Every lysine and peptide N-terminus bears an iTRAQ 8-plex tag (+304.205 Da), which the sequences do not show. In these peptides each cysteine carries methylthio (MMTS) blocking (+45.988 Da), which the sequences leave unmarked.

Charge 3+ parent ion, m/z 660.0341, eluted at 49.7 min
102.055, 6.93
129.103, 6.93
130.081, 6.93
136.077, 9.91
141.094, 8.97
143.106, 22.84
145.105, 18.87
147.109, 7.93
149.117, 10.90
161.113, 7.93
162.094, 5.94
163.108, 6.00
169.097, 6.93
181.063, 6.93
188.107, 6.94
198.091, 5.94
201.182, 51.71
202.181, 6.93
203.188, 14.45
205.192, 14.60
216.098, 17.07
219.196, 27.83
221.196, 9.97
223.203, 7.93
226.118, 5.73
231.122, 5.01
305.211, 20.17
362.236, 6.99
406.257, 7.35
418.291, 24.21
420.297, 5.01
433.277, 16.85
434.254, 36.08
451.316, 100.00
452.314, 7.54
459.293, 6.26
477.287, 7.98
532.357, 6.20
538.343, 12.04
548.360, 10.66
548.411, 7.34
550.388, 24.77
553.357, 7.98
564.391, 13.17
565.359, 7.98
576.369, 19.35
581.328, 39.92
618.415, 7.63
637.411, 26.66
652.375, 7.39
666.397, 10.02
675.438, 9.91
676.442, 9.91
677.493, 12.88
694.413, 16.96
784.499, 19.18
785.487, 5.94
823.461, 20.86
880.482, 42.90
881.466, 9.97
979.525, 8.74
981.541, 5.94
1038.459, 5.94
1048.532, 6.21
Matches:
1) EFIEGVSQFSVK (prob. 90%)
Elemental formula: C77[13C]14H144N20[15N]2O26; Error: -11.5 ppm; Bonds covered: 10 of 11; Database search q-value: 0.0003; Species: Homo sapiens; Measured neutral mass: 1977.080 Da; Order taken from the database: S7-Q8
Fragment assignments:
102.055, 6.93 = E immonium
129.103, 6.93 = ?
130.081, 6.93 = ?
136.077, 9.91 = ?
141.094, 8.97 = ?
143.106, 22.84 = ?
145.105, 18.87 = ?
147.109, 7.93 = ?
149.117, 10.90 = ?
161.113, 7.93 = ?
162.094, 5.94 = ?
163.108, 6.00 = ?
169.097, 6.93 = ?
181.063, 6.93 = ?
188.107, 6.94 = ?
198.091, 5.94 = ?
201.182, 51.71 = ?
202.181, 6.93 = ?
203.188, 14.45 = ?
205.192, 14.60 = ?
216.098, 17.07 = ?
219.196, 27.83 = ?
221.196, 9.97 = ?
223.203, 7.93 = ?
226.118, 5.73 = ?
231.122, 5.01 = ?
305.211, 20.17 = ?
362.236, 6.99 = ?
406.257, 7.35 = a1
418.291, 24.21 = ?
420.297, 5.01 = ?
433.277, 16.85 = ?
434.254, 36.08 = b1
451.316, 100.00 = y1
452.314, 7.54 = ?
459.293, 6.26 = ?
477.287, 7.98 = ?
532.357, 6.20 = ?
538.343, 12.04 = ?
548.360, 10.66 = ?
548.411, 7.34 = ?
550.388, 24.77 = y2
553.357, 7.98 = ?
564.391, 13.17 = ?
565.359, 7.98 = ?
576.369, 19.35 = ?
581.328, 39.92 = b2
618.415, 7.63 = ?
637.411, 26.66 = y3
652.375, 7.39 = ?
666.397, 10.02 = ?
675.438, 9.91 = ?
676.442, 9.91 = ?
677.493, 12.88 = ?
694.413, 16.96 = b3
784.499, 19.18 = y4
785.487, 5.94 = ?
823.461, 20.86 = b4
880.482, 42.90 = b5
881.466, 9.97 = ?
979.525, 8.74 = b6
981.541, 5.94 = ?
1038.459, 5.94 = ?
1048.532, 6.21 = ?

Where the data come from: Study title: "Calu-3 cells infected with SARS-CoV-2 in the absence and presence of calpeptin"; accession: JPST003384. Sample: Homo sapiens. Sample details: strain: Calu-3; material: cells. Peptides were produced with trypsin as the protease. The instrument used was TripleTOF 5600.